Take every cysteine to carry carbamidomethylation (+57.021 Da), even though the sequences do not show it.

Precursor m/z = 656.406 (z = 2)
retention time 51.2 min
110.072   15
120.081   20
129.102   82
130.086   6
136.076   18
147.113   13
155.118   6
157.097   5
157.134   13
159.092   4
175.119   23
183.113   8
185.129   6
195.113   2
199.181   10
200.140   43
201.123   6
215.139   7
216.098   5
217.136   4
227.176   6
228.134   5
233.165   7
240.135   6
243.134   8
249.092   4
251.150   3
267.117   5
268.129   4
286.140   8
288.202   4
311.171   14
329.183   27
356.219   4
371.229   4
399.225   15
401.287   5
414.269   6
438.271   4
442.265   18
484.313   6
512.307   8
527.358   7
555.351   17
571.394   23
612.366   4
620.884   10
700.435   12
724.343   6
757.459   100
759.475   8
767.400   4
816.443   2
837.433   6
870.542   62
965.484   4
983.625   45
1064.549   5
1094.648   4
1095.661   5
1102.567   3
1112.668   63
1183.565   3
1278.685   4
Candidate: AKELLGQ[Deamidated]GLLLR
Certainty: near certain, 99%
Molecular formula: C59H106N16O17; Calculated monoisotopic mass: 1310.7922 Da; Share of listed intensity explained: 63%; Backbone bonds with an ion: 10 of 11; Measured neutral mass: 1310.797 Da; Residues the ladder does not order: G8-L9
Explained peaks:
175.119: y(1)
183.113: b(2)-17
199.181: int. LL-28
200.140: b(2)
215.139: int. EL-28
227.176: int. LL
243.134: int. EL
288.202: y(2)
311.171: b(3)-18
329.183: b(3)
356.219: int. ELL
371.229: int. KEL
401.287: y(3)
414.269: a(4)
442.265: b(4)
484.313: int. KELL
527.358: a(5)
555.351: b(5)
571.394: y(5)
612.366: b(6)
620.884: y(11)^2
700.435: y(6)
757.459: y(7)
870.542: y(8)
983.625: y(9)
1094.648: y(10)-18
1095.661: y(10)-18 M+1
1112.668: y(10)

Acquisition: Sample: Homo sapiens. The protein sample was treated with trypsin for digestion. Dissociation method: HCD.